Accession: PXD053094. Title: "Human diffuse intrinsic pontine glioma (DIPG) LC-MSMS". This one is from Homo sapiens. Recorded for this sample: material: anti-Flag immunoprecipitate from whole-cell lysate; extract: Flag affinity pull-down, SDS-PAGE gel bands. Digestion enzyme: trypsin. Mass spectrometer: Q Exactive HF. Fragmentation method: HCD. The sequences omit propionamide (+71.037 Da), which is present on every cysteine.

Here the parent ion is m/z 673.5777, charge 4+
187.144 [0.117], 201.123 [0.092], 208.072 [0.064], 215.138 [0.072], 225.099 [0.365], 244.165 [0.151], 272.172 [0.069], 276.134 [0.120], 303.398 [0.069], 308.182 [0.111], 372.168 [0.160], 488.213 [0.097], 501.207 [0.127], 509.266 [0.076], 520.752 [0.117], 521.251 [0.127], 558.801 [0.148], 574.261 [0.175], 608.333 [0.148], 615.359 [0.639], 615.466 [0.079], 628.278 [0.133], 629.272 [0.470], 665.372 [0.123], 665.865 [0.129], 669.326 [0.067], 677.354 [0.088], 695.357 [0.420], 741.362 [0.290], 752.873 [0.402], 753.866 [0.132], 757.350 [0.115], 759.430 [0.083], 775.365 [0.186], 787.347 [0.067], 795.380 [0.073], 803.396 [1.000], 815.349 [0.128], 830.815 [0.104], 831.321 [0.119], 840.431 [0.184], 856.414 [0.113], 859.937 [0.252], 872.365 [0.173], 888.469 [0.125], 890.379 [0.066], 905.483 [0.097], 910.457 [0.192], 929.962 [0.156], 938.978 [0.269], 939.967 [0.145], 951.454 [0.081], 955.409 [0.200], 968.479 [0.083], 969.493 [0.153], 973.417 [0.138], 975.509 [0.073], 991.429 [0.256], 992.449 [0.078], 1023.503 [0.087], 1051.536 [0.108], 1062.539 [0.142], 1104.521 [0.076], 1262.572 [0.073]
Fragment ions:
* 803.40 = y13++
* 615.36 = y5
* 629.27 = b5
* 695.36 = y11++
* 752.87 = y12++
* 225.10 = b2
* 938.98 = y16++
* 859.94 = y14++
* 955.41 = b8-H2O
* 910.46 = y15++
* 872.37 = b7
* 372.17 = b3
* 929.96 = y16-H2O++
* 558.80 = y9++
* 608.33 = y10++
* 973.42 = b8
* 815.35 = b6
* 501.21 = b4
* 187.14 = internal TL-CO
* 308.18 = y5++
* 1023.50 = y17-NH3++
* 509.27 = y8++
* 215.14 = internal TL
* 669.33 = p-NH3++++
* 787.35 = a6
Assignment: SHFEQWGTLTDCVVMRDPNTKR, probability 99%
Modifications: only the fixed ones | Molecular formula: C115H179N35O36S2 | Calculated monoisotopic mass: 2690.2693 Da | Precursor error: +4.6 ppm | Measured neutral mass: 2690.282 Da